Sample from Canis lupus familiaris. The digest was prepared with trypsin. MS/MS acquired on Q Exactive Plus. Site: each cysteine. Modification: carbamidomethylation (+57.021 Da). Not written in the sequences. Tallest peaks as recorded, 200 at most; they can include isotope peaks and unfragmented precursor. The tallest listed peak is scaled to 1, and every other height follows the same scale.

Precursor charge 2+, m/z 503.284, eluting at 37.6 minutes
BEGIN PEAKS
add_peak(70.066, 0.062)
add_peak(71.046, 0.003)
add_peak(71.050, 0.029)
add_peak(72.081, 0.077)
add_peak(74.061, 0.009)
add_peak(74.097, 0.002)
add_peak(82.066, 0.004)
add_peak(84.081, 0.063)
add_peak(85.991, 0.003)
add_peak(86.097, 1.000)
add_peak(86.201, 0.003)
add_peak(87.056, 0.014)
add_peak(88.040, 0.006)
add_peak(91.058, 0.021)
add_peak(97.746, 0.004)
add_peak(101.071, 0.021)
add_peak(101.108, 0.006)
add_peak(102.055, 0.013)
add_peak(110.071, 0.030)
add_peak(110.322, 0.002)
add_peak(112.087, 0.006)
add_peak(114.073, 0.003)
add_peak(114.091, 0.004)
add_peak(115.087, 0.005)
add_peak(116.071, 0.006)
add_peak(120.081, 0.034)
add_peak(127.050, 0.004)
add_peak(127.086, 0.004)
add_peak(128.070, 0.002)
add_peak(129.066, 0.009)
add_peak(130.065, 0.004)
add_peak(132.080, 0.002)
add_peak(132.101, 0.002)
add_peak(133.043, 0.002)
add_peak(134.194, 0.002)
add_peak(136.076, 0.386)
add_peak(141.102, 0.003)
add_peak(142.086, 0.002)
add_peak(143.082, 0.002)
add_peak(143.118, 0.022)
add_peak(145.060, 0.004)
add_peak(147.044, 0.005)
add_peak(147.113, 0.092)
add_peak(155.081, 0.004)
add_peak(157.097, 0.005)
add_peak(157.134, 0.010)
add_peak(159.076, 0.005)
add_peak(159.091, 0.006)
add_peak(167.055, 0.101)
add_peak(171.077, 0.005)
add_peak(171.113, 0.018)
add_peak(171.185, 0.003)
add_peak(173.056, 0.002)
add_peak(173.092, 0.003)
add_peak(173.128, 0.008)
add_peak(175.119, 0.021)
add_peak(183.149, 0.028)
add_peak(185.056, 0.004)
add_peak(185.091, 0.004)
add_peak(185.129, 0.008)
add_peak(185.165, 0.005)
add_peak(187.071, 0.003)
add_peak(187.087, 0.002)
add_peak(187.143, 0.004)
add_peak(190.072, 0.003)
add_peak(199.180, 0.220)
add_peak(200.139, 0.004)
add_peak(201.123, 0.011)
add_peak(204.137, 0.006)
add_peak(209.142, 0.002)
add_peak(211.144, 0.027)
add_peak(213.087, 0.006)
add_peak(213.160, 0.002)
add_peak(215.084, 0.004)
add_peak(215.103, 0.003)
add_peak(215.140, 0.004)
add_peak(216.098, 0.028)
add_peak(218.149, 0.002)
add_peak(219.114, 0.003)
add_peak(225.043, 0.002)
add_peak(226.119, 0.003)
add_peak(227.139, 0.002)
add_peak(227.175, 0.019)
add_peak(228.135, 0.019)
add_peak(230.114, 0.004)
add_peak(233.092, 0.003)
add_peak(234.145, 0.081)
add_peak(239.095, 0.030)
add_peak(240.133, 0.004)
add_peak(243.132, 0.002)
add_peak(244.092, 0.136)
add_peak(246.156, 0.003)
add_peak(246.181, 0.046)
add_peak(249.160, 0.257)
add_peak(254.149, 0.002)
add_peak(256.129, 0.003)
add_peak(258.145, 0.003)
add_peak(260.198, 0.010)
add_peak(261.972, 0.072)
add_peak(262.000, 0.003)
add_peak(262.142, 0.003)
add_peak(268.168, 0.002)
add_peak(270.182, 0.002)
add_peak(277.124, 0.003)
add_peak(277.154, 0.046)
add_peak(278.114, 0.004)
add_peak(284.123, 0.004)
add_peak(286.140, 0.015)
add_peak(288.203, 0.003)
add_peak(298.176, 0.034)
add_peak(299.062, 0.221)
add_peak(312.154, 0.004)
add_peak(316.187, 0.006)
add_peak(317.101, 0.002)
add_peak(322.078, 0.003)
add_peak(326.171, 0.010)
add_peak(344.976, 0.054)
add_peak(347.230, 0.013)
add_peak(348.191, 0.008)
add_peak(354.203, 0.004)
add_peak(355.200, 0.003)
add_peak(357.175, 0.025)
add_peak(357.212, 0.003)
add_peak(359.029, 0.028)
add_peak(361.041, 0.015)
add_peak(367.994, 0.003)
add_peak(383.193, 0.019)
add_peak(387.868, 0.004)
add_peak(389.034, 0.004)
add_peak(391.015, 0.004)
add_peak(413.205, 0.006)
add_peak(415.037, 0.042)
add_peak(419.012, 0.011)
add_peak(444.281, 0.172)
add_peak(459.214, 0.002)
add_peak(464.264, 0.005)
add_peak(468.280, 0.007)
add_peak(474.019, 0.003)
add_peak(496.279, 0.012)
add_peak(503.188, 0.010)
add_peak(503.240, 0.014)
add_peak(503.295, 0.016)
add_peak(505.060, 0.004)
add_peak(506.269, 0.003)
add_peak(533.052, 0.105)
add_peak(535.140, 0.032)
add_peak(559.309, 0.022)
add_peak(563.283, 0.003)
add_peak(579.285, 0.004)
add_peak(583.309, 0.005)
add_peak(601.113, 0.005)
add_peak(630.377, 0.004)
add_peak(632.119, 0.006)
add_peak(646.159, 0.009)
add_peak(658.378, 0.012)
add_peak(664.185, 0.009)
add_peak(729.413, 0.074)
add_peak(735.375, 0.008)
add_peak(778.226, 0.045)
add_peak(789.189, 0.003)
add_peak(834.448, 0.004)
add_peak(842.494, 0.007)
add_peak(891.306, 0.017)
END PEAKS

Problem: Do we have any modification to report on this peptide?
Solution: Negative.

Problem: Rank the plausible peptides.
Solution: YIAVDPLSK 99%

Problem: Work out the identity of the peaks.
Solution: 70.066 Imm-P, 72.081 Imm-V, 84.081 Imm-K-NH3, 86.097 Imm-L/I, 88.040 Imm-D, 101.108 Imm-K, 136.076 Imm-Y, 147.113 y1, 157.134 internal-IA-CO, 173.128 internal-LS-CO, 183.149 internal-PL-CO, 185.091 internal-DP-CO, 185.129 internal-IA, 201.123 internal-LS, 211.144 internal-PL, 213.087 internal-DP, 215.103 internal-VD, 234.145 y2, 249.160 a2, 277.154 b2, 286.140 internal-AVD, 298.176 internal-PLS, 312.154 internal-VDP, 326.171 internal-DPL, 347.230 y3, 348.191 b3, 383.193 internal-AVDP, 413.205 internal-DPLS, 444.281 y4, 559.309 y5, 658.378 y6, 729.413 y7, 842.494 y8
Likely interfering peptide: VAVGVDAFAR, 2+, precursor 502.78. Ions: 171.113 b2, 175.119 y1, 246.156 y2, 270.182 b3, 464.264 y4, 579.285 y5, 735.375 y7, 834.448 y8